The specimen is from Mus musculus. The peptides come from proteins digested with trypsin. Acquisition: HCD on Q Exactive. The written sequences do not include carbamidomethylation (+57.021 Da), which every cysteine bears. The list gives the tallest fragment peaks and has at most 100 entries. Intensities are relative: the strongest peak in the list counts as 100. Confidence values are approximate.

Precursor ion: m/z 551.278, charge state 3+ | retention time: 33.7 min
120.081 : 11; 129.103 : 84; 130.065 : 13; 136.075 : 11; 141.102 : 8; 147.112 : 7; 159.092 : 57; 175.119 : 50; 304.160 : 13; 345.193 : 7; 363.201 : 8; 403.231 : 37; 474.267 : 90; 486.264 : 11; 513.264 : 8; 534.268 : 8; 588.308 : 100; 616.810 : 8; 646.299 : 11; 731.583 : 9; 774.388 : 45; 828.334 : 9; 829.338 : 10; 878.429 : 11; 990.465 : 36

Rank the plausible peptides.
KAYGK(gg)SEWNAVER, probability 98%

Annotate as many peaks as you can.
136.08 is Y immonium, 159.09 is W immonium, 175.12 is y1, 304.16 is y2, 345.19 is b3-H2O, 363.20 is b3, 403.23 is y3, 474.27 is y4, 534.27 is int(AYGK(gg)), 588.31 is y5, 616.81 is y9++, 774.39 is y6, 878.43 is b7, 990.47 is y8

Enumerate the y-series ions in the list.
y1, y2, y3, y4, y5, y6, y8 and y9.

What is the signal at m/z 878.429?
m/z 878.429: b7, the first 7 residues (KAYGKSE), charge 1+.

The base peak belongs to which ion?
The annotation at m/z 588.308 is y5, which stands for the last 5 residues (NAVER), charge 1+.